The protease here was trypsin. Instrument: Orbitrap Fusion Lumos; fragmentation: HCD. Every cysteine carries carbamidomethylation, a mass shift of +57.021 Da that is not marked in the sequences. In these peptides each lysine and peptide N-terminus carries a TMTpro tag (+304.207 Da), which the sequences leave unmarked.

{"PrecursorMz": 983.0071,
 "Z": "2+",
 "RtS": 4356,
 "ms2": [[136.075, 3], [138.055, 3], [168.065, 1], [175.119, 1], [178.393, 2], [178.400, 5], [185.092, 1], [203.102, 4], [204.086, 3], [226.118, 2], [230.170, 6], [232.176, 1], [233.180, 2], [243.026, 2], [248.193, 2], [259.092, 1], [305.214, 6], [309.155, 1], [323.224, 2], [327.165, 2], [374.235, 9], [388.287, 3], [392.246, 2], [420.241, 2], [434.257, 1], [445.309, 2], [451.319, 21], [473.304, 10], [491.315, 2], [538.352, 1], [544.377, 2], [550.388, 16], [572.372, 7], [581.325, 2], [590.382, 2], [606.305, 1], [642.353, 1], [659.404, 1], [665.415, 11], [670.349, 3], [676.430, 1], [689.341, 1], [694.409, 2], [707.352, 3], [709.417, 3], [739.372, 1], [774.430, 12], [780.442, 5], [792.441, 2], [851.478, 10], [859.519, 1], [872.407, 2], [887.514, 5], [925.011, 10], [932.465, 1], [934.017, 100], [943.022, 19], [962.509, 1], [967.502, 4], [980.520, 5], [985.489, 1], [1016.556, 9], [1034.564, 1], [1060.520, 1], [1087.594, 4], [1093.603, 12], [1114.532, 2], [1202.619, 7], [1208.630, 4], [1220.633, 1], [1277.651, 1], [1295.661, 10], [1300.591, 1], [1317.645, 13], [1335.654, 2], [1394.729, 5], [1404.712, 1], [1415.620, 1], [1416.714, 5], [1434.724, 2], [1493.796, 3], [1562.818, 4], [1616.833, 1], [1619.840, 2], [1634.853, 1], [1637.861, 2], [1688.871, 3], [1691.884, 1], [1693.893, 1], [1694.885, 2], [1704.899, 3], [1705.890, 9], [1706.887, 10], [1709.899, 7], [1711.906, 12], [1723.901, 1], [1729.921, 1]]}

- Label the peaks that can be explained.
  cleaved tag 305.214
y1 451.319
b2-H3PO4 473.304
y2 550.388
b3-H3PO4 572.372
a3 642.353
b4-H3PO4 659.404
y3 665.415
b3 670.349
b4-H2O 739.372
b5-H3PO4 774.430
y4 780.442
y5 851.478
b5 872.407
b6-H3PO4 887.514
parent-H3PO4++ 934.017
y6-H2O 962.509
y6 980.520
b6 985.489
b7-H3PO4 1016.556
b8-H3PO4 1087.594
y7 1093.603
b7 1114.532
b9-H3PO4 1202.619
y8 1208.630
y9-H2O 1277.651
y9 1295.661
b9 1300.591
b10-H3PO4 1317.645
y10 1394.729
b10 1415.620
b11-H3PO4 1416.714
y11 1493.796

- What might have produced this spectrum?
  S(+79.97)VVSDLEADDVK
Probability: 99%

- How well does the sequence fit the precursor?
  We calculate m/z 983.0073, so the error is -0.2 ppm.

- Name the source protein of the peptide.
  DNA topoisomerase 2-alpha (TOP2A, P11388), residues 1374 to 1385.